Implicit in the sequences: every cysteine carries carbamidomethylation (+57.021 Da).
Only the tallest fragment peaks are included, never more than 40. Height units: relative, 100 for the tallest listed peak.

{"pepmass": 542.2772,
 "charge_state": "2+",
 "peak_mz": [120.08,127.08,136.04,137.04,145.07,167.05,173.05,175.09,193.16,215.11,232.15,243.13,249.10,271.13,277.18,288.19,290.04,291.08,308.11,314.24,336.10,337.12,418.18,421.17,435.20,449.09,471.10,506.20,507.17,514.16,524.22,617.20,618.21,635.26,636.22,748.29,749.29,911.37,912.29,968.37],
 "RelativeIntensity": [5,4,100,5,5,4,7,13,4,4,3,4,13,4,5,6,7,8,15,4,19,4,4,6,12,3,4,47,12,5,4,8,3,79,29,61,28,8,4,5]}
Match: N[Deamidated]GYLEAFLR
Estimated confidence: very strong
Calculated monoisotopic mass: 1082.5397 Da; Explained intensity: 85%; Bond coverage: 8 of 8; Measured neutral mass: 1082.540 Da
Annotated peaks:
m/z 175.09: y1
m/z 288.19: y2
m/z 435.20: y3
m/z 506.20: y4
m/z 635.26: y5
m/z 748.29: y6
m/z 911.37: y7
m/z 968.37: y8
m/z 173.05: b2
m/z 336.10: b3
m/z 449.09: b4
m/z 271.13: y2-NH3
m/z 418.18: y3-NH3
m/z 617.20: y5-H2O
m/z 145.07: a2
m/z 308.11: a3
m/z 421.17: a4
m/z 120.08: imm F
m/z 136.04: imm Y
m/z 507.17: y4 13C
m/z 636.22: y5 13C
m/z 749.29: y6 13C
m/z 912.29: y7 13C

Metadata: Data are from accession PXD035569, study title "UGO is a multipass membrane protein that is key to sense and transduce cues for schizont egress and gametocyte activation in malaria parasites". The sample was sourced from Plasmodium berghei anka. Conditions of this sample: strain: ANKA; material: purified gametocytes; extract: co-immunoprecipitation, on-bead trypsin digest. Measured on Orbitrap Fusion Lumos. Fragment masses are of low resolution, good to about 0.5 m/z.